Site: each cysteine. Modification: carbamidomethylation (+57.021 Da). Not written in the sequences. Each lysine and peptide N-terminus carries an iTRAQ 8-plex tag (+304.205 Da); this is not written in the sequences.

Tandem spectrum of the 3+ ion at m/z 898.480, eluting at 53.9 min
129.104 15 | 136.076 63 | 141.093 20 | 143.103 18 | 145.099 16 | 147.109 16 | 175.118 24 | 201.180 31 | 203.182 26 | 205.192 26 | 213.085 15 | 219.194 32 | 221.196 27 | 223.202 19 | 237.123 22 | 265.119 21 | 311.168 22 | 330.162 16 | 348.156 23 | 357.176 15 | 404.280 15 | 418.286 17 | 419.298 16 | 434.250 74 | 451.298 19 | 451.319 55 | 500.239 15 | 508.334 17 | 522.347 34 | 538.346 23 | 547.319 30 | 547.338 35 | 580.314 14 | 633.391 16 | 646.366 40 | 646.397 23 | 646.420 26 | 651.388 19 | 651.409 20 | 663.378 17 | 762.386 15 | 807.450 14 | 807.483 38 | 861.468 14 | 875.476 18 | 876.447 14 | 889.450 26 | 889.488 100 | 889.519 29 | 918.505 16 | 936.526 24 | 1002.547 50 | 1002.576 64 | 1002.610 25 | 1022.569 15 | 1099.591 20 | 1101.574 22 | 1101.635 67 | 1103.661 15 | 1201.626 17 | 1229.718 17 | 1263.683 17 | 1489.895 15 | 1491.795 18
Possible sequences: {"EIVGGELVQTYTYEGVEAK": "firm, 99%"}
Formula: C107[13C]14H193N27[15N]2O39 | Monoisotopic mass: 2692.4421 Da | Cleavages seen: 13 of 18 | Source protein: Fatty acid-binding protein, intestinal (FABP2, A0ABI7XLR3) | Protein's organism: Felis catus | Neutral mass: 2692.418 Da
Assignments:
889.488 b6
434.250 b1
1101.635 b8
1002.576 b7
136.076 Y immonium
451.319 y1
807.483 y5
547.338 b2
522.347 y2
936.526 y6
646.397 b3
237.123 TY-CO internal
265.119 TY internal
1099.591 y7
651.388 y3
1229.718 b9
918.505 y6-H2O
633.391 y3-H2O
357.176 GGEL internal

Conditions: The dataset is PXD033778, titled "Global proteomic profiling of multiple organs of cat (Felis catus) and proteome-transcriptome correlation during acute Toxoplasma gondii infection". Material from Felis catus was analysed. Cats were orally infected with Toxoplasma gondii PRU cysts or given PBS, and six organs were harvested on day 7 post-infection. iTRAQ 8-plex proteomics compared infected and control cats in each organ. Sample conditions: time: 7 days post-infection. The digest was prepared with trypsin. Spectra were acquired on TripleTOF 5600.